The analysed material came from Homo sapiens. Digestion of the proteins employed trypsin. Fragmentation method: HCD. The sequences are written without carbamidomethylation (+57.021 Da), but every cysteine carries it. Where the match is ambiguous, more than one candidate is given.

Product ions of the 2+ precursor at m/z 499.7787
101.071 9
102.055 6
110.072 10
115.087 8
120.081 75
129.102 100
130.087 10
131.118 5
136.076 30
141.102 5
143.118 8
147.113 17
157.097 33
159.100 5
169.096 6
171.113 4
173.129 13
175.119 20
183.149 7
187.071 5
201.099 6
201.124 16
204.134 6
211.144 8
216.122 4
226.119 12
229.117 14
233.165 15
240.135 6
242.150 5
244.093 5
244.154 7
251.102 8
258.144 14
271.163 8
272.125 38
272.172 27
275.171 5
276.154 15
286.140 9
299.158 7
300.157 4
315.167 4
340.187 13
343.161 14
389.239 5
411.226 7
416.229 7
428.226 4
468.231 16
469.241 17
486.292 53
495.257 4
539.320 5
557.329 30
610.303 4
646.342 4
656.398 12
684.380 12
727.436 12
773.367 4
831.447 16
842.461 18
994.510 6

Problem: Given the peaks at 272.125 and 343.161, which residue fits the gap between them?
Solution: gap=71.036; residue=alanine (A); residue mass=71.037

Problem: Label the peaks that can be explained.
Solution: y1 = 147.113; y2 = 276.154; y3 = 389.239; y4 = 486.292; y5 = 557.329; y6 = 656.398; y7 = 727.436; y8 = 842.461; b1 = 157.097; b2 = 272.125; b3 = 343.161; y1-17 = 130.087; y2-18 = 258.144; y5-18 = 539.320; b5-18 = 495.257; a1 = 129.102; a3 = 315.167; internal AP-28 = 141.102; internal AV-28 = 143.118; internal AP = 169.096; internal AV = 171.113; internal PL-28 = 183.149; internal DA = 187.071; internal PL = 211.144; internal AVA = 242.150; internal DAV = 286.140; internal PLE = 340.187; internal APLE = 411.226; Imm-E = 102.055

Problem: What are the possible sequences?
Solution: [Carbamyl]-IDAVAPLEK
Probability correct: 99%

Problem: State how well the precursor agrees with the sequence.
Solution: The computed m/z is 499.7795; the error is therefore -1.6 ppm.